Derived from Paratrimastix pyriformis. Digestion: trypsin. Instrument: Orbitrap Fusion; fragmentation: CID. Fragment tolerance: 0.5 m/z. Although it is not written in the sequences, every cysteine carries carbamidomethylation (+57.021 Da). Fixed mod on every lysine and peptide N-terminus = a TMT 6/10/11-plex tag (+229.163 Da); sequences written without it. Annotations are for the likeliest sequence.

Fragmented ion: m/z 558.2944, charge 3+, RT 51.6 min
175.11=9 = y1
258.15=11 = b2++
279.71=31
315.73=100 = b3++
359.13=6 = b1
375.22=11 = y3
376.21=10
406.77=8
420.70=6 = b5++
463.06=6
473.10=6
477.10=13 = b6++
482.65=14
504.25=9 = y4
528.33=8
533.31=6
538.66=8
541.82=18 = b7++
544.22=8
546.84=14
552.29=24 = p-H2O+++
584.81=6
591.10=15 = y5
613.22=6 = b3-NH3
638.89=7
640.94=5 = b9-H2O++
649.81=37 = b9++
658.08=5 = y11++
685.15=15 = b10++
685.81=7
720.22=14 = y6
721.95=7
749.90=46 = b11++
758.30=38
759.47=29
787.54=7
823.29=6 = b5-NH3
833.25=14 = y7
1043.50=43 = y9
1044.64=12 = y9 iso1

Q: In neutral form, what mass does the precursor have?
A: Taking the proton mass 1.00728 off the m/z and then multiplying by 3 gives 1671.861 Da.

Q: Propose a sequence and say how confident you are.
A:
  ERDPIIESEAER (99%)